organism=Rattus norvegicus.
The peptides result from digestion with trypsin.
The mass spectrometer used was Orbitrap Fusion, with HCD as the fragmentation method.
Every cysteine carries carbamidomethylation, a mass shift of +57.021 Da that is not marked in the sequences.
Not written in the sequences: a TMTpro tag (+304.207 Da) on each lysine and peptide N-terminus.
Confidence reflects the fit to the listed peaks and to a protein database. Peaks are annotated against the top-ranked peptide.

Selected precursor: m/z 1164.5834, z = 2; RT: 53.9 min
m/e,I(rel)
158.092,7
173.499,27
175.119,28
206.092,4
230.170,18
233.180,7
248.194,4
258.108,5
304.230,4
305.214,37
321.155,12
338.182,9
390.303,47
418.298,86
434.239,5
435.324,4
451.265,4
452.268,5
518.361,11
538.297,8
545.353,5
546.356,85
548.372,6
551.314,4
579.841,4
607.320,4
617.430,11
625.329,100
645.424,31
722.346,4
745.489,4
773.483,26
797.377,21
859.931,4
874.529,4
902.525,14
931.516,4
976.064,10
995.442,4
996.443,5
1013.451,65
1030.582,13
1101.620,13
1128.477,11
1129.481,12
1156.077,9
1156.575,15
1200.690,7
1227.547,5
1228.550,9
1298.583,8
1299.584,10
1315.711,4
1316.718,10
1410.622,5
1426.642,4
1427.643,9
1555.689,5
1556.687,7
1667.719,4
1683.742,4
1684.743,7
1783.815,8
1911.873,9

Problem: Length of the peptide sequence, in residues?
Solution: The peptide has 18 residues.

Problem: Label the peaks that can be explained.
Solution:
175.119	y1 +R
338.182	y2 +Y
451.265	y3 +L
538.297	y4 +S
625.329	y5 +S
797.377	y7 +GD
1013.451	y9 +SE
1128.477	y10 +D
1227.547	y11 +V
1298.583	y12 +A
1426.642	y13 +Q
1555.689	y14 +E
1683.742	y15 +Q
418.298	b1 +L
546.356	b2 +Q
645.424	b3 +V
773.483	b4 +Q
902.525	b5 +E
1030.582	b6 +Q
1101.620	b7 +A
1200.690	b8 +V
1315.711	b9 +D
158.092	y1-NH3
321.155	y2-NH3
434.239	y3-NH3
607.320	y5-H2O
722.346	y6-H2O
995.442	y9-H2O
390.303	a1
518.361	a2
617.430	a3
745.489	a4
874.529	a5
1156.077	prec-NH3 2+
258.108	int(QE)
305.214	intact tag
1129.481	y10 isotope
1156.575	prec-NH3 2+ isotope
1299.584	y12 isotope
1556.687	y14 isotope
1684.743	y15 isotope

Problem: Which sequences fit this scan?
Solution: LQVQEQAVDSEGDSSLYR
Chance of being right: 99%
Other contenders: none found

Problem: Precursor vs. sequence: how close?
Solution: Calculation gives m/z 1164.5856, hence an error of -1.9 ppm.

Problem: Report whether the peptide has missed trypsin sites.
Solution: None were missed.